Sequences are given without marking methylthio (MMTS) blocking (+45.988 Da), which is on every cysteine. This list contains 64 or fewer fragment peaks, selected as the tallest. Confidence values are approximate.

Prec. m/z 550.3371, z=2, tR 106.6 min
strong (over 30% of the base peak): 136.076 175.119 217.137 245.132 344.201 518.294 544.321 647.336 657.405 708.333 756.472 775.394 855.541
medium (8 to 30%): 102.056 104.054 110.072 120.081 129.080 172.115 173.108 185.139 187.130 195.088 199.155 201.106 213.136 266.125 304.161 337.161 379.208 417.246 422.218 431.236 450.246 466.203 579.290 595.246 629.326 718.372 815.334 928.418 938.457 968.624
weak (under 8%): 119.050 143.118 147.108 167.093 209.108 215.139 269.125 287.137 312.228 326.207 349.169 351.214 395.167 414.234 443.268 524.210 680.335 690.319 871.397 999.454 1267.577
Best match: MLVVLLQGAR
How sure: secure, 99%
PTMs: none | Intensity explained: 44% | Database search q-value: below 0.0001 | Neutral mass: 1098.660 Da
Fragment matches:
- a2+, 217.137
- y7+, 756.472
- b2+, 245.132
- y8+, 855.541
- y6+, 657.405
- y1+, 175.119
- y5+, 544.321
- b3+, 344.201
- imm M, 104.054
- y4+, 431.236
- y9+, 968.624
- internal-LVV, 312.228
- b4+, 443.268
Probably co-isolated: IAGHAEEYGAETLER [z=3] - y2+ 304.161, b4+ 379.208, y3+ 417.246, b5+ 450.246, y4+ 518.294, b6+ 579.290, y5+ 647.336, b7+ 708.333, y6+ 718.372, y7+ 775.394, b8+ 871.397, b9+ 928.418, y8+ 938.457, b10+ 999.454, y11+ 1267.577

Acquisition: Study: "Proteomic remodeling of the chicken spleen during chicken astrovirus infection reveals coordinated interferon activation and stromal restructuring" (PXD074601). Sampled organism(s): Gallus gallus. The study asks how chicken astrovirus infection, linked to white chick syndrome, changes the spleen proteome. Twenty-one-day-old specific-pathogen-free White Leghorn chickens were orally infected with the virus or given PBS, and spleens taken 4 days later were compared by label-free quantitative proteomics and integrated with earlier RNA-seq data. Experimental condition: strain: specific-pathogen-free White Leghorn; material: spleen; time: 4 days post-infection. Proteins were digested with trypsin. Note that the instrument was Q Exactive.